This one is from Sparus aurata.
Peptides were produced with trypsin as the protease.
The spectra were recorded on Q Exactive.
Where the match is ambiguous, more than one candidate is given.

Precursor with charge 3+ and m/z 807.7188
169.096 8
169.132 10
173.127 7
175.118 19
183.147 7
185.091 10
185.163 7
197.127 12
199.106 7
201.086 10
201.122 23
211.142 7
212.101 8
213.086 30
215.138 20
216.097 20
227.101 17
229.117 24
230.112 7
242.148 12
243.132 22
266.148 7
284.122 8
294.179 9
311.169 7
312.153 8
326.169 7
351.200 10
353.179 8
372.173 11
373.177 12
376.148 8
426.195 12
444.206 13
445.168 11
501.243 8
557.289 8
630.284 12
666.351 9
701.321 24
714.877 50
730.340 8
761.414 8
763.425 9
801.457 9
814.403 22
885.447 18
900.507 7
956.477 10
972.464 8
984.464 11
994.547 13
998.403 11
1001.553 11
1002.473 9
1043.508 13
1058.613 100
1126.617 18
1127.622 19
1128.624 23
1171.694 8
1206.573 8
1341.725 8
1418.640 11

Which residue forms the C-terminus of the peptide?
It is arginine (R).

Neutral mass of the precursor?
2420.135 Da, from (m/z − 1.00728) × 3.

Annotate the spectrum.
701.32 = y5+ | 814.40 = y6+ | 175.12 = y1+ | 885.45 = y7+ | 1043.51 = y9+ | 630.28 = y4+ | 1418.64 = y12+ | 956.48 = y8+ | 185.09 = b2-H2O+ | 501.24 = y3+ | 1206.57 = y10+

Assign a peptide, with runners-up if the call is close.
1) TTPSSQQSSVPDYSAALAEYYR: strong

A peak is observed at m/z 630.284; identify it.
At m/z 630.284 the ion is y4+, which denotes the last 4 residues (EYYR), charge 1+.

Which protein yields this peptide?
Far upstream element-binding protein 3-like (LOC115581238, A0A671TKM1), residues 507 to 528.